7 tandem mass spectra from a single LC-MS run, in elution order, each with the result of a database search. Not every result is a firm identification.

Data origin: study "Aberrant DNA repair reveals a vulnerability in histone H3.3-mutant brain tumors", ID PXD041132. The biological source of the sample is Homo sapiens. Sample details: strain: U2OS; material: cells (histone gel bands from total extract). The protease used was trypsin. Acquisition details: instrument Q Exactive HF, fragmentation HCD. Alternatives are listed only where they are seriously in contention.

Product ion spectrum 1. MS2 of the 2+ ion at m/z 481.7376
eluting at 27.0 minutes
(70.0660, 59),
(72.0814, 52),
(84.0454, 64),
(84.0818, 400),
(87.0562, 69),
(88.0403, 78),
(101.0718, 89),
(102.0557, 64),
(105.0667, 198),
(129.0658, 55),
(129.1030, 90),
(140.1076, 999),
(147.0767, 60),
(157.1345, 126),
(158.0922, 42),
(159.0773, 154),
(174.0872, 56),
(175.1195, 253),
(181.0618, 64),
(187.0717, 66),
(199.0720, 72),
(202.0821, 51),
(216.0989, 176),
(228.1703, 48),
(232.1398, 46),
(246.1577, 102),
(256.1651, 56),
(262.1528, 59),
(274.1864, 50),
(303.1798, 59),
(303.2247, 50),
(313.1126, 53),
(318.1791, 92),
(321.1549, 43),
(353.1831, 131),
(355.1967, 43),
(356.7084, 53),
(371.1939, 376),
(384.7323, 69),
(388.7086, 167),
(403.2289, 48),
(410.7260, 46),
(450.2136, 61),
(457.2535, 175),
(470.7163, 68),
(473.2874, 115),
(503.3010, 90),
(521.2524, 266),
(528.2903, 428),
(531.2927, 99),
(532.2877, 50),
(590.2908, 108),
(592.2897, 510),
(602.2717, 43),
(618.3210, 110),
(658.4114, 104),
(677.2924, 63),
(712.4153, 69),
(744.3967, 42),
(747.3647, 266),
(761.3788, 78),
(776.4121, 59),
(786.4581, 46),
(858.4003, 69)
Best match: DAK(prop)AAM(ox)AGR
Confidence in the match: 90%
Alternative assignments: none
Calculated mass: 961.4651 Da; Backbone bonds with an ion: 7 of 8; Protein's organism: Homo sapiens; Measured neutral mass: 961.461 Da; Order not shown by the fragments: D1-A2
Fragment assignments: y1 (175.1195); y2 (232.1398); y3 (303.1798); y4 (450.2136); y5 (521.2524); y6 (592.2897); y7 (776.4121); y7 2+ (388.7086); b2 (187.0717); b3 (371.1939); y1-NH3 (158.0922); y5-CH4SO (457.2535); y6-CH4SO (528.2903); y7-CH4SO (712.4153); y7-CH4SO 2+ (356.7084); b3-H2O (353.1831); a1 (88.0403); a2 (159.0773)

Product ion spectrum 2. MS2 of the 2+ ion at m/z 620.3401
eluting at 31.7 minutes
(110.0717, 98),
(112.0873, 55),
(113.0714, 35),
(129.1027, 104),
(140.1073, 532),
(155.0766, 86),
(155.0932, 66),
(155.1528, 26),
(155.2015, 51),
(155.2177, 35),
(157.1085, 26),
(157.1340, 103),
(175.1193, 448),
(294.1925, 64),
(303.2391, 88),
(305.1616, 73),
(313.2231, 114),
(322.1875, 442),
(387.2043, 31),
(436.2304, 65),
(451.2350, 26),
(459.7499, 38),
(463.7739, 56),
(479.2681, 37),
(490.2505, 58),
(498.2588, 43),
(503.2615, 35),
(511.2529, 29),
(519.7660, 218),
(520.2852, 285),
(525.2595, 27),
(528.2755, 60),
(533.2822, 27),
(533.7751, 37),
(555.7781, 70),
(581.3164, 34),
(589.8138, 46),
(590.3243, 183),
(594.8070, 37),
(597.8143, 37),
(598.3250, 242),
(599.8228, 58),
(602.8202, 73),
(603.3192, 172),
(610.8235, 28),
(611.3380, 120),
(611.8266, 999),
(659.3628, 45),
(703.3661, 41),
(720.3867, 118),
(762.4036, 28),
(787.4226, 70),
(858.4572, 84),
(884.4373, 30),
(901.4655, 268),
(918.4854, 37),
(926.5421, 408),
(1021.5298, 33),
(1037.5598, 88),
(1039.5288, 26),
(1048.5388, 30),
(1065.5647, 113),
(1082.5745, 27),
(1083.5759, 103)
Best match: K(prop)HNQRPTFR
Confidence in the match: 70%
Alternative assignments: (prop)-KHNQRPTFR, probability 20%
The fragments leave the site open.
Protein's organism: Homo sapiens; Measured neutral mass: 1238.666 Da
Fragment assignments (top candidate): y1 (175.1193); y4 (520.2852); y8 2+ (528.2755); b2 (322.1875); b3 (436.2304); b5 (720.3867); b7 (918.4854); b7 2+ (459.7499); b8 (1065.5647); b8 2+ (533.2822); y1-H2O (157.1085); y4-NH3 (503.2615); y5-NH3 (659.3628); y6-NH3 (787.4226); y8-NH3 2+ (519.7660); b2-NH3 (305.1616); b5-NH3 (703.3661); b7-NH3 (901.4655); b7-NH3 2+ (451.2350); b8-NH3 (1048.5388); a1 (157.1340); a2 (294.1925); a8 (1037.5598); precursor-H2O 2+ (611.3380); precursor-NH3 2+ (611.8266); H immonium (110.0717); R-NH3 immonium (112.0873)

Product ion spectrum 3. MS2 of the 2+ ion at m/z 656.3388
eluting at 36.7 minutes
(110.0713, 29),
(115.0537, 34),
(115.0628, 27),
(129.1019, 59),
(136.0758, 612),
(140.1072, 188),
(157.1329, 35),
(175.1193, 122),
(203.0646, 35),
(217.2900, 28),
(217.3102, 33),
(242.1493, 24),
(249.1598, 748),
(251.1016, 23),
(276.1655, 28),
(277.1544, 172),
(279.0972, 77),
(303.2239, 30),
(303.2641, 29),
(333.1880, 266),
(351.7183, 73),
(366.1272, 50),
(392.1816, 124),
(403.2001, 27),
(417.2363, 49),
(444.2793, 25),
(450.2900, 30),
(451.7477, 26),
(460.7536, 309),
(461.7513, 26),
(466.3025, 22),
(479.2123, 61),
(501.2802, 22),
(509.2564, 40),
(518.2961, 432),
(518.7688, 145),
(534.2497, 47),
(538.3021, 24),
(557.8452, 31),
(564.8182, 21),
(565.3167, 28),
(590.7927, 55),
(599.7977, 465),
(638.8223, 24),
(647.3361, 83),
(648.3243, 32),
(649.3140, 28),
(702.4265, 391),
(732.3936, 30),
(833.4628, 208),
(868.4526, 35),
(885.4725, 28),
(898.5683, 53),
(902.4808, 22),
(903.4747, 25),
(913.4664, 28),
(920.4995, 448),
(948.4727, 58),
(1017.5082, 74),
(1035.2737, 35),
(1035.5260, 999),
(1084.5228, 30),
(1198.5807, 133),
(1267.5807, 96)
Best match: LYDSMK(prop)GKGTR
Confidence in the match: 90%
Alternative assignments: none
Calculated mass: 1310.6653 Da; Backbone bonds with an ion: 9 of 10; Measured neutral mass: 1310.663 Da; Order not shown by the fragments: G7-K8
Fragment assignments: y1 (175.1193); y2 (276.1655); y3 (333.1880); y5 (518.2961); y6 (702.4265); y6 2+ (351.7183); y7 (833.4628); y7 2+ (417.2363); y8 (920.4995); y8 2+ (460.7536); y9 (1035.5260); y10 (1198.5807); y10 2+ (599.7977); b2 (277.1544); b3 (392.1816); b4 (479.2123); y5-NH3 (501.2802); y8-H2O (902.4808); y8-NH3 (903.4747); y8-H2O 2+ (451.7477); y9-H2O (1017.5082); y9-H2O 2+ (509.2564); y10-H2O 2+ (590.7927); a2 (249.1598); precursor-H2O 2+ (647.3361); int. DS (203.0646); int. K(prop)G (242.1493); int. YD-CO (251.1016); int. YD (279.0972); int. YDS (366.1272); int. SMK(prop) (403.2001); Y immonium (136.0758)

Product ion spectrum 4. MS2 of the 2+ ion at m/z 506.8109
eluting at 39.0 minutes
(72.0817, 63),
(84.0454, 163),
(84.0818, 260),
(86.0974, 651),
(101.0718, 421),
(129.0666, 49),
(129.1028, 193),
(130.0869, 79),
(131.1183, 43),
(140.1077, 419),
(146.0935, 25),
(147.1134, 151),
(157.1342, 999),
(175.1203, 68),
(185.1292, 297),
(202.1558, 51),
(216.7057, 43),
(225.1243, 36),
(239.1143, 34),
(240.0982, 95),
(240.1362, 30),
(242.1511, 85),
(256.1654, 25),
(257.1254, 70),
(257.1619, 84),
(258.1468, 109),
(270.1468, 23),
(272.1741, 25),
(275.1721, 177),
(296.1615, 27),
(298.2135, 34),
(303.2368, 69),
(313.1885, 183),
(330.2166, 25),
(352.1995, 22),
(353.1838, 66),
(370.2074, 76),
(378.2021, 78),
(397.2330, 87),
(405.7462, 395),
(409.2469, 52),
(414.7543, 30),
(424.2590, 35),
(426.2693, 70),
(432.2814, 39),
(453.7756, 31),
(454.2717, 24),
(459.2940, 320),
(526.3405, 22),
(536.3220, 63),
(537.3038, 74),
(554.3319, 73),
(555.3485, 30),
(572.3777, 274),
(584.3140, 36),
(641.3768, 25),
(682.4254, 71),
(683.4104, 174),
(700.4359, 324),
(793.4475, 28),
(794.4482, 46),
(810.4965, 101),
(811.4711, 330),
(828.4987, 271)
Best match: ALQQLK(prop)QK
Confidence in the match: 90%
Alternative assignments: none
Calculated mass: 1011.6077 Da; Backbone bonds with an ion: 6 of 7; Protein's organism: Homo sapiens; Measured neutral mass: 1011.607 Da; Order not shown by the fragments: A1-L2
Fragment assignments: y1 (147.1134); y2 (275.1721); y3 (459.2940); y4 (572.3777); y5 (700.4359); y6 (828.4987); y6 2+ (414.7543); b2 (185.1292); b3 (313.1885); b5 (554.3319); y1-H2O (129.1028); y1-NH3 (130.0869); y2-H2O (257.1619); y2-NH3 (258.1468); y4-NH3 (555.3485); y5-NH3 (683.4104); y6-NH3 (811.4711); b3-NH3 (296.1615); b5-H2O (536.3220); b5-NH3 (537.3038); a2 (157.1342); a5 (526.3405); int. LQ (242.1511); int. QQ (257.1254); int. LK(prop) (298.2135); int. LQQ (370.2074); int. QLK(prop) (426.2693); Q-NH3 immonium (84.0454); K-NH3 immonium (84.0818); L/I immonium (86.0974); Q immonium (101.0718)

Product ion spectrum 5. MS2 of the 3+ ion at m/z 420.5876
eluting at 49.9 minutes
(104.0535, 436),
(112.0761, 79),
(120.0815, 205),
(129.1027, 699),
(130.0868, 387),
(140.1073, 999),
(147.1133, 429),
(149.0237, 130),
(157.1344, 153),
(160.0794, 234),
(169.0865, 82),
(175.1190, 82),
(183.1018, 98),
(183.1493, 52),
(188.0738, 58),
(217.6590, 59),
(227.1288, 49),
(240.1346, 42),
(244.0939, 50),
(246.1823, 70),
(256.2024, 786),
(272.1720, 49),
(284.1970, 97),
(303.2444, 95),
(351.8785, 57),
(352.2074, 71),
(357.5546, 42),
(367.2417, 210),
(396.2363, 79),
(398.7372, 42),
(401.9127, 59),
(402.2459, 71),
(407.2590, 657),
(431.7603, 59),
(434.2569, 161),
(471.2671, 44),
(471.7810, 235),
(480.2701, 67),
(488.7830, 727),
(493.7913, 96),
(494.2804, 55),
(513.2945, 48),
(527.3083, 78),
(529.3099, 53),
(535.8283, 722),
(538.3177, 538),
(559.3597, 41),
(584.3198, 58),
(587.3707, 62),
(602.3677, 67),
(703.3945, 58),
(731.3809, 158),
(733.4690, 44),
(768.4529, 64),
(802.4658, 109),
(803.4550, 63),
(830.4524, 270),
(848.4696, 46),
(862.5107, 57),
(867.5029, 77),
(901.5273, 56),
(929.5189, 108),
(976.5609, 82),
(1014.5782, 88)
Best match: K(prop)VNELRAFVK
Confidence in the match: 75%
Alternative assignments: (prop)-KVNELRAFVK, probability 15%
The fragments leave the site open.
Measured neutral mass: 1258.741 Da
Fragment assignments (top candidate): y1 (147.1133); y2 (246.1823); y6 (733.4690); y6 2+ (367.2417); y7 (862.5107); y7 2+ (431.7603); y8 (976.5609); y8 2+ (488.7830); y9 2+ (538.3177); b2 (284.1970); b6 2+ (398.7372); b7 (867.5029); b7 2+ (434.2569); b8 (1014.5782); y1-H2O (129.1027); y1-NH3 (130.0868); y8-NH3 2+ (480.2701); y9-H2O 2+ (529.3099); a1 (157.1344); a2 (256.2024); F immonium (120.0815)

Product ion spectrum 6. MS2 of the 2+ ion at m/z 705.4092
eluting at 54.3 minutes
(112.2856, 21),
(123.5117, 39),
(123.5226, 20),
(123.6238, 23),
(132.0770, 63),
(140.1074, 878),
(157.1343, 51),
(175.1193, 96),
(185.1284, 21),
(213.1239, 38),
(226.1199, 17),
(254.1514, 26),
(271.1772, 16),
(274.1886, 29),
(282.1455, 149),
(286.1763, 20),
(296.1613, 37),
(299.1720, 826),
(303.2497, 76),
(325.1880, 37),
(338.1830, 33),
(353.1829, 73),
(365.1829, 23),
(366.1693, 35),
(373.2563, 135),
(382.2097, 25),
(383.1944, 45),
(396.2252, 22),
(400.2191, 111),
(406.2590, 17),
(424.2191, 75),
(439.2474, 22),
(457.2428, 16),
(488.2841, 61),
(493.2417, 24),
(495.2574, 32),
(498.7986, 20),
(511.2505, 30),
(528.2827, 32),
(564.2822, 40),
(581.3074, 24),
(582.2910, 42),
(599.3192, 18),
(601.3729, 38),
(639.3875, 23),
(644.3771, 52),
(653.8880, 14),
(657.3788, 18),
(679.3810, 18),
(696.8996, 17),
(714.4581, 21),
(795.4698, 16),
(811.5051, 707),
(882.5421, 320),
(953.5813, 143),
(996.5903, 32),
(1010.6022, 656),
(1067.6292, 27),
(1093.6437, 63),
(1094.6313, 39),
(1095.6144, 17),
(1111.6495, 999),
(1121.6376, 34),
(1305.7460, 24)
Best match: NK(prop)TGAAPIIDVVR
Confidence in the match: 90%
Alternative assignments: none
Calculated mass: 1408.8038 Da; Backbone bonds with an ion: 11 of 12; Protein's organism: Homo sapiens; Measured neutral mass: 1408.804 Da; Order not shown by the fragments: N1-K2
Fragment assignments: y1 (175.1193); y2 (274.1886); y3 (373.2563); y4 (488.2841); y5 (601.3729); y6 (714.4581); y7 (811.5051); y7 2+ (406.2590); y8 (882.5421); y9 (953.5813); y10 (1010.6022); y11 (1111.6495); b2 (299.1720); b3 (400.2191); b4 (457.2428); b5 (528.2827); b6 (599.3192); y11-H2O (1093.6437); y11-NH3 (1094.6313); y12-H2O 2+ (639.3875); b2-NH3 (282.1455); b3-H2O (382.2097); b3-NH3 (383.1944); b5-NH3 (511.2505); b6-H2O (581.3074); b6-NH3 (582.2910); b8-H2O 2+ (396.2252); a2 (271.1772); precursor-NH3 2+ (696.8996); int. K(prop)T (286.1763)

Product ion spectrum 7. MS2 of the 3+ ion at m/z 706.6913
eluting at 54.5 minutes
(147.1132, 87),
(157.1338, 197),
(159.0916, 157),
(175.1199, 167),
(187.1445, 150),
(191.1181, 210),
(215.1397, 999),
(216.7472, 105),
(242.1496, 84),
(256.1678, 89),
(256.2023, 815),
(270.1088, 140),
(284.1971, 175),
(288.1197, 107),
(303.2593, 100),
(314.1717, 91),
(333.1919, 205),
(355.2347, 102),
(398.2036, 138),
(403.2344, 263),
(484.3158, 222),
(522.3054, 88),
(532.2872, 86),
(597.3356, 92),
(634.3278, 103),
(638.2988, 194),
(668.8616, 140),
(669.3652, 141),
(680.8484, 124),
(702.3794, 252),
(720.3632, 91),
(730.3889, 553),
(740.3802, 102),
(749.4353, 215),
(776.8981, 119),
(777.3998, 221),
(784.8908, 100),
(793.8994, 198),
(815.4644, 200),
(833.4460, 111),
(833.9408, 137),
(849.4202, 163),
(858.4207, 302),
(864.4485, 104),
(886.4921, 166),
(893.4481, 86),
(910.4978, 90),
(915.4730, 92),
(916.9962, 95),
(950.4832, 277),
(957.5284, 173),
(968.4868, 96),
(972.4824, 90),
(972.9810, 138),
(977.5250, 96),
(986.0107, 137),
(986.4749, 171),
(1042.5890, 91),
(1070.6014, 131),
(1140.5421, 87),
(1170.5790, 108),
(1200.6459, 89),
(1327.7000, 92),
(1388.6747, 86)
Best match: FAK(prop)EFMDRHGIPTAQWK
Confidence in the match: 90%
Alternative assignments: none
Calculated mass: 2117.0517 Da; Backbone bonds with an ion: 11 of 16; Protein's organism: Homo sapiens; Measured neutral mass: 2117.052 Da; Order not shown by the fragments: M6-D7, R8-G10, P12-T13, A14-Q15
Fragment assignments: y1 (147.1132); y2 (333.1919); y6 (730.3889); y10 2+ (597.3356); y12 2+ (720.3632); y14 2+ (858.4207); y15 2+ (950.4832); y16 2+ (986.0107); b3 (403.2344); b4 (532.2872); b10 2+ (638.2988); b11 (1388.6747); b13 2+ (793.8994); b15 2+ (893.4481); b16 2+ (986.4749); y14-H2O 2+ (849.4202); b13-H2O 2+ (784.8908); a2 (191.1181); int. PTAQ (398.2036); W immonium (159.0916)